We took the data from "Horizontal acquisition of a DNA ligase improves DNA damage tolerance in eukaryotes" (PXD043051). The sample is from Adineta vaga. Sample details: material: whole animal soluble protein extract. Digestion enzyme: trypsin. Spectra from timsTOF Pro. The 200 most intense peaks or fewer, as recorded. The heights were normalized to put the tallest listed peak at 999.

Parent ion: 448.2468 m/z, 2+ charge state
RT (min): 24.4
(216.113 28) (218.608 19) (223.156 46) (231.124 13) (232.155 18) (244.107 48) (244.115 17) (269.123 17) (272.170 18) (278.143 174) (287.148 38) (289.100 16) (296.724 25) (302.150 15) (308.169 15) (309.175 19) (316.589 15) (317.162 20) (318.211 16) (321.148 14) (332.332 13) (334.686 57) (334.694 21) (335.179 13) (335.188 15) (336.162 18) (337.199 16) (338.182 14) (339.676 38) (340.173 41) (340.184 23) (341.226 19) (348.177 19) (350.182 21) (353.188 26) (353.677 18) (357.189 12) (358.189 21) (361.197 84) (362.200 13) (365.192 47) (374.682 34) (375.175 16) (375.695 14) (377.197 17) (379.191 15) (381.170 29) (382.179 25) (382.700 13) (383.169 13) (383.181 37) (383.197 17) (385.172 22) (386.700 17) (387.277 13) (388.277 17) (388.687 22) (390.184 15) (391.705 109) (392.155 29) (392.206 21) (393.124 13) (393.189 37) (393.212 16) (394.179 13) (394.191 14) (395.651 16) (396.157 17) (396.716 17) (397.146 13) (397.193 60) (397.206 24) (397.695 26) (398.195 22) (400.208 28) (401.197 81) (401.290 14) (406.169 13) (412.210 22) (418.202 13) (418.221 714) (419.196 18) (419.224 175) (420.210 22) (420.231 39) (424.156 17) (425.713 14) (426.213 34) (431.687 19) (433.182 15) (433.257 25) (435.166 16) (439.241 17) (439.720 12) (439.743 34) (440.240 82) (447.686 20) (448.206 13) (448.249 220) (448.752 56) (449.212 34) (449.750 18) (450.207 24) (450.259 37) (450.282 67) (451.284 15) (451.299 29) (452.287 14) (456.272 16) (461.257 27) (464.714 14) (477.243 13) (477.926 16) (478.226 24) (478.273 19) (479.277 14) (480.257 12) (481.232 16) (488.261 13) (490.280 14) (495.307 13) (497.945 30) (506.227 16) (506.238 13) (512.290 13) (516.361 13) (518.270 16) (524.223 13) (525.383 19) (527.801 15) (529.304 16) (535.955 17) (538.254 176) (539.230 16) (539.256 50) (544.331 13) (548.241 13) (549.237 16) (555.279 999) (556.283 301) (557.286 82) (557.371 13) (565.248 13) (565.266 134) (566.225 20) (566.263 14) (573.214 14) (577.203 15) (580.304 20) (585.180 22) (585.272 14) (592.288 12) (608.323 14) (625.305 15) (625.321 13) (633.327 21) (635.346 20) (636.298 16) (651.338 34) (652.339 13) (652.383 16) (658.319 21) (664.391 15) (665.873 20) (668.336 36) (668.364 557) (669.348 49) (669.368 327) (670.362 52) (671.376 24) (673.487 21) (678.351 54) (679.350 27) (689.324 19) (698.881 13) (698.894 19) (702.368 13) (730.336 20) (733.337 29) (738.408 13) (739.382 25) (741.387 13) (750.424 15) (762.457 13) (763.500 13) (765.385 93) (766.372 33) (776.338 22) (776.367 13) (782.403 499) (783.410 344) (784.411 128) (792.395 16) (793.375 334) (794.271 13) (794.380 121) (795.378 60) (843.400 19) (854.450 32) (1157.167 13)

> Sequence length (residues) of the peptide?
Length: 7 residues.

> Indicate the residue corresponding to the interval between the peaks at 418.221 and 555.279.
A difference of 137.058 is observed; it matches histidine (H), residue mass 137.059.

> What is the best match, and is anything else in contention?
LNLHGWR (confidence 95%)

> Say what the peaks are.
555.279,y4
418.221,y3
668.364,y5
782.403,y6
783.410,y6 M+1
669.368,y5 M+1
556.283,y4 M+1
448.249,precursor++
538.254,y4-NH3
419.224,y3 M+1
278.143,y4++
784.411,y6 M+2
391.705,y6++
765.385,y6-NH3
361.197,y2
557.286,y4 M+2
401.197,y3-NH3
450.282,a4
334.686,y5++
448.752,precursor++ M+1
539.256,y4-NH3 M+1
244.107,int. GW
365.192,int. NLH
420.231,y3 M+2
651.338,y5-NH3
381.170,int. HGW
216.113,int. GW-CO
400.208,y3-H2O
461.257,b4-NH3
392.206,y6++ M+1
478.273,b4
383.197,y6-NH3++
439.241,precursor-H2O++
518.270,b5-NH3
451.284,a4 M+1
335.188,y5++ M+1
362.200,y2 M+1
652.339,y5-NH3 M+1

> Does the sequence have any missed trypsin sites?
No missed cleavages.

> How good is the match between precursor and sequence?
Computed m/z 448.2485, giving -3.8 ppm error.

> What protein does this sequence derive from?
BTB domain-containing protein (EDS130_LOCUS20153, A0A814P871, Adineta ricciae), residues 18 to 24; number of other genes with the same peptide: 13.

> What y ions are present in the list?
y2, y3, y4, y5 and y6.